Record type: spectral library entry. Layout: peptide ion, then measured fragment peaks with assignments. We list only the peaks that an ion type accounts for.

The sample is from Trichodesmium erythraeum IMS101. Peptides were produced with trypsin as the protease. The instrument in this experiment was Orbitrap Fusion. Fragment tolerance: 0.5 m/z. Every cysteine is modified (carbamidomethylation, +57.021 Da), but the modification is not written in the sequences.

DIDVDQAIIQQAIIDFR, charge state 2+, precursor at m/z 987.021
-----
175.17 : 1053 y1
201.17 : 2868 a2
229.14 : 1979 b2
322.19 : 9999 y2
344.15 : 4536 b3
415.21 : 913 a4
437.21 : 2459 y3
443.17 : 843 b4
550.26 : 1385 y4
663.36 : 953 y5
734.37 : 1380 y6
735.46 : 719 y6 isotope
757.32 : 2346 b7
758.34 : 1169 b7 isotope
862.51 : 1771 y7
863.45 : 876 y7 isotope
973.43 : 840 y8-NH3
990.48 : 3230 y8
991.56 : 2477 y8 isotope
1103.55 : 5727 y9
1104.57 : 4372 y9 isotope
1216.66 : 3164 y10
1287.64 : 1993 y11
1288.66 : 1925 y11 isotope
1530.71 : 986 y13
-----
Reliability: near certain, 99%

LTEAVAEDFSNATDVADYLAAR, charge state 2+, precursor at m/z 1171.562
-----
175.12 : 1898 y1
197.12 : 1975 b2-H2O
215.10 : 2197 b2
300.13 : 1682 y3-NH3
317.21 : 3010 y3
326.13 : 2619 b3-H2O
344.12 : 1955 b3
397.18 : 2512 b4-H2O
415.15 : 5444 b4
430.23 : 1709 y4
486.22 : 2473 a5
496.30 : 1733 b5-H2O
514.22 : 1623 b5
593.32 : 9999 y5
594.34 : 2739 y5 isotope
708.34 : 1870 y6
779.34 : 4226 y7
780.40 : 1714 y7 isotope
878.43 : 5522 y8
993.49 : 2358 y9
1094.52 : 3786 y10
1095.46 : 2328 y10 isotope
1165.52 : 2492 y11
1166.48 : 2198 y11 isotope
1279.57 : 2961 y12
1280.56 : 2062 y12 isotope
1366.60 : 4470 y13
1367.57 : 3305 y13 isotope
1513.65 : 2492 y14
1514.63 : 2163 y14 isotope
1628.66 : 2407 y15
1629.73 : 2412 y15 isotope
1757.80 : 1616 y16
-----
Reliability: near certain, 99%

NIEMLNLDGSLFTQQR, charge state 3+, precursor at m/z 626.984
-----
175.13 : 1097 y1
200.11 : 5590 a2
228.13 : 3239 b2
286.16 : 981 y2-NH3
303.14 : 978 y2
357.20 : 2759 b3
431.21 : 1958 y3
488.20 : 2278 b4
515.20 : 1176 y4-NH3
532.29 : 6962 y4
533.21 : 1559 y4 isotope
584.28 : 1592 b5-NH3
601.26 : 1924 b5
661.24 : 1126 y5-H2O
679.30 : 9999 y5
680.34 : 3181 y5 isotope
715.28 : 1433 b6
792.39 : 2832 y6
879.44 : 1554 y7
936.45 : 3481 y8
937.37 : 1492 y8 isotope
1051.49 : 1965 y9
1052.45 : 1363 y9 isotope
-----
Reliability: near certain, 99%